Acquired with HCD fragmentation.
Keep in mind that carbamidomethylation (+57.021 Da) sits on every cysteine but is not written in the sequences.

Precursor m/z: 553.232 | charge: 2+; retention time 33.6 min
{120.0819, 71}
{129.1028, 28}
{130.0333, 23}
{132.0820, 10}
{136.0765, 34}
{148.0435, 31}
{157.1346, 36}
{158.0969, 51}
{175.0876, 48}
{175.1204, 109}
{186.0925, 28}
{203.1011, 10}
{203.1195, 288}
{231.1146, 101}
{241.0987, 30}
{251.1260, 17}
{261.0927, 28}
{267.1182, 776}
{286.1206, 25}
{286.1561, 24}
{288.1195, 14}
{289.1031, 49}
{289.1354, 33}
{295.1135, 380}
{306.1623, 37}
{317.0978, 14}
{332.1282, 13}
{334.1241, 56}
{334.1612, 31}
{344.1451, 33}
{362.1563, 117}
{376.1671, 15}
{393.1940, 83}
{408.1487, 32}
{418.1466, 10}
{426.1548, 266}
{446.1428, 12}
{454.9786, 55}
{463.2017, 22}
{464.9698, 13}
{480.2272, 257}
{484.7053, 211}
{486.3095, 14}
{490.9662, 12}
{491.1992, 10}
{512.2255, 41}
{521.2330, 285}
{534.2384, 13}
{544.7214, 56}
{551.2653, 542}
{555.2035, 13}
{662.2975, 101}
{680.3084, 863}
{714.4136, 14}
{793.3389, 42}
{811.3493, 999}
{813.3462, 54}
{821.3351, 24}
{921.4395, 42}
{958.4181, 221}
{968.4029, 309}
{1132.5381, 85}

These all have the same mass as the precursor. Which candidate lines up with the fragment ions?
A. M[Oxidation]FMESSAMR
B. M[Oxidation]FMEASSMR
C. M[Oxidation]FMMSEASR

Choose B, M[Oxidation]FMEASSMR.

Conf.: near certain
Ion assignments:
* 120.0819 = Imm-F
* 175.1204 = y1
* 231.1146 = b2-CH4SO
* 261.0927 = int. ME
* 267.1182 = a2
* 288.1195 = int. EAS
* 289.1354 = y2-NH3
* 295.1135 = b2
* 306.1623 = y2
* 332.1282 = int. MEA
* 362.1563 = b3-CH4SO
* 376.1671 = y3-NH3
* 393.1940 = y3
* 408.1487 = b3-H2O
* 426.1548 = b3
* 463.2017 = y4-NH3
* 480.2272 = y4
* 491.1992 = b4-CH4SO
* 521.2330 = precursor-CH4SO 2+
* 534.2384 = y5-NH3
* 544.7214 = precursor-NH3 2+
* 551.2653 = y5
* 555.2035 = b4
* 662.2975 = y6-H2O
* 680.3084 = y6
* 793.3389 = y7-H2O
* 811.3493 = y7
* 958.4181 = y8